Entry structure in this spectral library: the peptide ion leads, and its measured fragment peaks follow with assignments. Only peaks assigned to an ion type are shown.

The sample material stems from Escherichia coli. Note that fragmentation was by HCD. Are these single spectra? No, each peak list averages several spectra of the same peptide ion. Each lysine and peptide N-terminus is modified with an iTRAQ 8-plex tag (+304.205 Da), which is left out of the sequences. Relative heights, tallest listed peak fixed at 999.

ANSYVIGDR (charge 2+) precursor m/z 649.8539
136.077 236 imm Y; 158.093 166 y1-NH3+; 175.120 999 y1+
273.122 98 y2-NH3+; 305.212 412 intact tag; 330.144 123 y3-NH3+
347.172 99 y3+; 376.249 294 b1+; 443.228 101 y4-NH3+
460.254 117 y4+; 490.293 83 b2+; 559.324 115 y5+
577.331 128 b3+; 641.348 101 precursor-NH3++; 722.383 114 y6+
740.394 157 b4+; 809.419 83 y7+; 839.461 130 b5+
923.468 222 y8+
Assignment confidence: very high